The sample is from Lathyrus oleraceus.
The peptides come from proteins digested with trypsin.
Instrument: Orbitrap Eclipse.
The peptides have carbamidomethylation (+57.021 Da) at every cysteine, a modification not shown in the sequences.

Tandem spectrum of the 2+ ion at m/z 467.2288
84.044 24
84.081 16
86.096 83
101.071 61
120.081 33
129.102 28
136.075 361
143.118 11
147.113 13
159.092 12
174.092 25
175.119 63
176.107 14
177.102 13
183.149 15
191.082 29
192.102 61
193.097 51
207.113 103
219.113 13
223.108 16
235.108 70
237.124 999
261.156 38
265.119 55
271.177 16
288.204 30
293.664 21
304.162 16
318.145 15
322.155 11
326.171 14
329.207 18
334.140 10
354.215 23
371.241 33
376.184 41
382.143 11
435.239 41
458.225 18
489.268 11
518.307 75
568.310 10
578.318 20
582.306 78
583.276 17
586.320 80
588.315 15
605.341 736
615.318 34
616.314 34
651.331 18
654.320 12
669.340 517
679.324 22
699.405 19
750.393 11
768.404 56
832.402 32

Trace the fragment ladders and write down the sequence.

The neutral mass is 932.443 Da for the 2+ precursor at m/z 467.2288.

Series: y; read from: C-terminus; start: water plus a proton (19.018):
y1 175.119: +156.101 = R
y2 288.204: +113.085 = L/I
y3 435.239: +147.035 = M(+15.99)
y4 582.306: +147.067 = F
y5 669.340: +87.034 = S
y6 832.402: +163.062 = Y
Last y ion to whole peptide (MH+): 101.05 = T

The peptide assignment is TYSFM[Oxidation]IR, for which the calculated mass is 932.443 Da. Caveat: nothing in these steps tells L from I.

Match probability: 99%
Fragment matches:
175.119	y1
288.204	y2
435.239	y3
582.306	y4
669.340	y5
832.402	y6
265.119	b2
271.177	y2-NH3
371.241	y3-CH4SO
518.307	y4-CH4SO
605.341	y5-CH4SO
651.331	y5-H2O
326.171	y5-H2O^2+
768.404	y6-CH4SO
334.140	b3-H2O
237.124	a2
458.225	precursor-H2O^2+
207.113	internal SF-CO
235.108	internal SF
382.143	internal SFM[Oxidation]
86.096	L/I immonium
120.081	F immonium
136.075	Y immonium